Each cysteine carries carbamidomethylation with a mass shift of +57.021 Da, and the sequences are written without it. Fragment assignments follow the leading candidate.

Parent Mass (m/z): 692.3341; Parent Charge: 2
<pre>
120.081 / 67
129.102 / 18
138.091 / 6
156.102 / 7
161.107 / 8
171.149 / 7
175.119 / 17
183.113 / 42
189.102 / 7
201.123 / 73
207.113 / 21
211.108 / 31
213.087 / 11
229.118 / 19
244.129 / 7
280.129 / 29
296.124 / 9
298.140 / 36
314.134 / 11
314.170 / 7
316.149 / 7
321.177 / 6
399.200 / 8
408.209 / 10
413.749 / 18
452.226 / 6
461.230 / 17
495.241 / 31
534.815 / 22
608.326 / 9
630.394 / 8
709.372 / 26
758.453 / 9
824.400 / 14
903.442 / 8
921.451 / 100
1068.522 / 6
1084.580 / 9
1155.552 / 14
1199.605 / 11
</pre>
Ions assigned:
  321.177 y3 +SSK
  408.209 y4 +S
  495.241 y5 +S
  608.326 y6 +I
  709.372 y7 +T
  824.400 y8 +D
  921.451 y9 +P
  461.230 y9²⁺
  1068.522 y10 +F
  1155.552 y11 +S
  229.118 b2 +EV
  316.149 b3 +S
  129.102 y1-H2O
  903.442 y9-H2O
  452.226 y9-H2O²⁺
  211.108 b2-H2O
  298.140 b3-H2O
  201.123 a2
  213.087 PD internal
  296.124 PDT-H2O internal
  314.134 PDT internal
  120.081 Imm-F
Candidates:
1. EVSFPDTISSSSK: 0.99
Calculated mass: 1382.6565 Da
Error: -2.1 ppm
Bonds covered: 9 of 12
Protein: DnaJ homolog subfamily B member 4 (DNAJB4, Q9UDY4)
Residues: 315-327
Protein's organism: Homo sapiens
Residues whose order the peaks leave open: E1-V2, S11-K13
Likely also present: GKDYYQTLGLAR, 2+, precursor 692.86. Ions: y1 175.119, y6 630.394, y7 758.453, y9 1084.580, y10 1199.605

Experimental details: The sample is from Homo sapiens. Peptides were fragmented with HCD.